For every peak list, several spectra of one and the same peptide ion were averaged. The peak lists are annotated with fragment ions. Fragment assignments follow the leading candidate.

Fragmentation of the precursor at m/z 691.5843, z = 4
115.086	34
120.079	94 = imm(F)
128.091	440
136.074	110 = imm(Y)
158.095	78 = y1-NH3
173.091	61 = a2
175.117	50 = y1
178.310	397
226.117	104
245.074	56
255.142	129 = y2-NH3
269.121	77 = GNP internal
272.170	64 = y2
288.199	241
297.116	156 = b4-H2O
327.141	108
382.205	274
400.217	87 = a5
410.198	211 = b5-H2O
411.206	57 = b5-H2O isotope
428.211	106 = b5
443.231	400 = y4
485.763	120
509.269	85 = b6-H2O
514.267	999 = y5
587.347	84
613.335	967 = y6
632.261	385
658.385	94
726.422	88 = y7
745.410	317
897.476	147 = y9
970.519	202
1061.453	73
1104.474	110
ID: EAGGIVSDFTGGHNYM[+15.9949]LTGNIVAGNPR
Match probability: 0.90
Modified residues: oxidation on M16
Molecular formula: C118H183N35O40S
Theoretical neutral mass: 2762.3082 Da
Explained intensity: 57%
Backbone bonds with an ion: 8 of 26
From protein: Nus factor SuhB (suhB, P0ADG4)
Position in protein: 222-248
Species: Escherichia coli

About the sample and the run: Biological source: Escherichia coli. Fragmentation by HCD.